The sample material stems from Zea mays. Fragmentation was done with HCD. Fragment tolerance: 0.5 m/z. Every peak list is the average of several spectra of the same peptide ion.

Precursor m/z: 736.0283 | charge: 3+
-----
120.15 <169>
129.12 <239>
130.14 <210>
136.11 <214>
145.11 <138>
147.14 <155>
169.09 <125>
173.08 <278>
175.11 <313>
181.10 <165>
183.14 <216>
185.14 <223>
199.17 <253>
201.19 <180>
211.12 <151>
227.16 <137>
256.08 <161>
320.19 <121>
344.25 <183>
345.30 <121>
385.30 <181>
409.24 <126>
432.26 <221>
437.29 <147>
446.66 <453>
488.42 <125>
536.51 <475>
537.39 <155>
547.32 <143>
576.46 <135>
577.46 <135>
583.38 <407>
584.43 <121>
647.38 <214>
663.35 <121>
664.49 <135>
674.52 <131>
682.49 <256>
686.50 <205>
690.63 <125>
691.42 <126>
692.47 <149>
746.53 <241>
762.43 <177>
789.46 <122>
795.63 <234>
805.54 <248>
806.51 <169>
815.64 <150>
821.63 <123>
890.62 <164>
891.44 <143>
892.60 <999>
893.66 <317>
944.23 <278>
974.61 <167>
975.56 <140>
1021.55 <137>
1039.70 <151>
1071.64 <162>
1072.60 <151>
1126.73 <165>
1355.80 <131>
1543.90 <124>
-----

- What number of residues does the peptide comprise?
  A total of 21 residues.

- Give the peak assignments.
  147.14 y1 +K, 583.38 y5, 682.49 y6 +V, 795.63 y7 +L, 892.60 y8 +P, 1039.70 y9 +F, 1126.73 y10 +S, 1355.80 y13 +GTA, 1543.90 y15 +GM, 944.23 y18++ +PM[Oxidation]V, 173.08 b2 +TA, 320.19 b3 +M[Oxidation], 663.35 b6 +PM[Oxidation]V, 129.12 y1-H2O, 664.49 y6-H2O, 145.11 a2, 1021.55 b20-H2O++ or y9-H2O, 120.15 imm(F), 893.66 y8 13C

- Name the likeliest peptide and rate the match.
  TAM[Oxidation]PM[Oxidation]VGMGTASFPLVHEAVK
Confidence: fairly high
Could also be: TAM[Oxidation]PMVGM[Oxidation]GTASFPLVHEAVK [very low]
Localization is not certain.

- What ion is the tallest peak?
  The ion y8 accounts for m/z 892.60: the last 8 residues (PLVHEAVK), charge 1+.

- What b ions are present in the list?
  b2, b3 and b6.

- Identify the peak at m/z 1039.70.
  The peak at m/z 1039.70 is y9: the last 9 residues (FPLVHEAVK), charge 1+.

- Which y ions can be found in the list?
  y1, y5, y6, y7, y8, y9, y10, y13, y15 and y18.